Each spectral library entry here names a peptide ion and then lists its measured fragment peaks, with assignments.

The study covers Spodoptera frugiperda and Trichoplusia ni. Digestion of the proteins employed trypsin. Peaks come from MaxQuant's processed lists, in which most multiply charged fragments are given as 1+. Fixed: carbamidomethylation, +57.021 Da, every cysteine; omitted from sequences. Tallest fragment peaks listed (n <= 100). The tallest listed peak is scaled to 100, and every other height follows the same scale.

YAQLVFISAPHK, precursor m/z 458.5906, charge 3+
120.071	2
120.081	49 (immonium F)
129.066	1
129.103	2 (y1-H2O)
131.081	1 (internal SA-CO)
136.076	83 (immonium Y)
145.838	1
147.043	2
147.113	7 (y1)
149.046	1
156.076	2
158.091	2
158.705	2
159.077	2 (internal SA)
164.524	2
166.061	3
173.092	4
175.118	2
183.076	3
185.092	2
185.165	4 (internal LV-CO)
196.145	2
197.129	3
197.737	2
200.103	19 (internal AQ)
207.112	32 (a2)
213.087	19
213.159	4 (internal LV)
214.155	11 (internal QL-CO)
217.081	5
219.149	3 (internal VF-CO)
224.141	2
229.127	2
233.165	11
235.121	29 (internal PH)
242.150	7 (internal QL)
245.076	2
247.143	7 (internal VF)
266.162	8 (y2-H2O)
284.123	21
284.170	14 (y2)
313.188	16 (internal AQL)
323.208	2
324.192	7
326.695	2 (y6²⁺)
334.607	2
341.219	7 (internal QLV)
363.166	48 (b3)
367.160	4
381.224	87 (y3)
385.171	12
393.188	9 (internal SAPH)
411.197	3
441.208	3
448.257	7 (a4)
452.261	13 (y4)
462.235	3
471.258	3
476.251	23 (b4)
487.256	2
521.283	3 (y5-H2O)
539.294	100 (y5)
547.320	6 (a5)
558.293	2 (b5-NH3)
575.319	13 (b5)
623.325	3
652.378	50 (y6)
671.365	2
673.400	3
677.368	2
722.392	2 (b6)
725.424	15
799.448	53 (y7)
898.521	24 (y8)
1011.597	8 (y9)
1121.648	4 (y10-H2O)
Reliability: very strong

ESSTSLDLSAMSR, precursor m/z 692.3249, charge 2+
126.055	2
129.101	1
143.082	5
153.066	3
161.092	5
171.077	13
173.130	3 (internal SL-CO)
175.119	5 (y1)
181.062	3
189.087	12 (a2)
199.072	9 (b2-H2O)
201.124	3 (internal SL)
212.105	1
217.083	6 (b2)
222.086	2
229.118	1 (internal LD)
240.098	6
245.124	2 (y2-NH3)
250.081	3
258.110	6
262.151	7 (y2)
268.093	5
284.160	2
286.104	10 (b3-H2O)
304.114	2 (b3)
312.156	1
316.150	4 (internal SLD)
323.135	1
327.130	1
341.147	3
345.141	1
351.129	6
359.156	2
369.139	12
376.166	2 (y3-NH3)
387.150	7 (b4-H2O)
393.192	8 (y3)
399.187	1
410.168	2
412.146	2
417.199	3 (internal TSLD)
420.153	4
438.162	17
456.172	15
464.230	17 (y4)
468.210	3
474.184	4 (b5-H2O)
486.220	1
504.234	2
533.243	1
534.233	2 (y5-NH3)
551.261	47 (y5)
569.250	3
647.326	1
664.346	53 (y6)
666.275	2
728.369	3
761.364	3 (y7-H2O)
762.353	2 (y7-NH3)
779.373	100 (y7)
857.412	6
875.448	1
892.457	61 (y8)
961.477	7 (y9-H2O)
970.496	8
979.489	83 (y9)
1062.535	3 (y10-H2O)
1080.539	33 (y10)
1131.546	6
1149.572	2
1167.569	29 (y11)
1254.606	3 (y12)
Reliability: very strong